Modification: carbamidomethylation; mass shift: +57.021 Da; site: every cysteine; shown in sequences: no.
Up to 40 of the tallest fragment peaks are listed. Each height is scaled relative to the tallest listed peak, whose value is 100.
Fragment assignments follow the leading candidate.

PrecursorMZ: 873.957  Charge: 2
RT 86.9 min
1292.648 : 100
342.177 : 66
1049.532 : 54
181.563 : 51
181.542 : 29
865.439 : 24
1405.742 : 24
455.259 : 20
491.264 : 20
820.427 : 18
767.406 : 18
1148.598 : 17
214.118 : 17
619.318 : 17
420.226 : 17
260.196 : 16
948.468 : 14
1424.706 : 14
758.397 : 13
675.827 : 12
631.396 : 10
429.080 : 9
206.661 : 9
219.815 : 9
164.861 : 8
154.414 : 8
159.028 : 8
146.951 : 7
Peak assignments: y2 +KL (260.196), y3 +C (420.226), y4 +A (491.264), y5 +Q (619.318), y8 +ESL (948.468), y9 +T (1049.532), y10 +V (1148.598), y12 +GS (1292.648), y13 +I (1405.742), y14++ +Q (767.406), b2 +VN (214.118), b3 +Q (342.177), b4 +I (455.259), y14-H2O++ (758.397), parent-NH3++ (865.439)
Match: VNQIGSVTESLQACKL
Assignment confidence: toss-up
Alternatives: VNQIGSVTESIQACKL, toss-up
These differ only by I and L, which have the same mass.
Neutral mass: 1745.899 Da

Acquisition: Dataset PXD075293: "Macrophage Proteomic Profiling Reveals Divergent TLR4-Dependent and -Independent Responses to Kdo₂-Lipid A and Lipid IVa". The sample analysed here came from Mus musculus. Sample conditions: strain: immortalized bone-marrow-derived macrophages (iBMDM); material: cells; genotype: AOAH knockout; treatment: Pam3CSK4 priming then transfected Kdo2-lipid A (double stimulation); time: 6 h priming then 24 h transfection. The digesting enzyme was trypsin. Which instrument and fragmentation? LTQ Orbitrap Elite and HCD.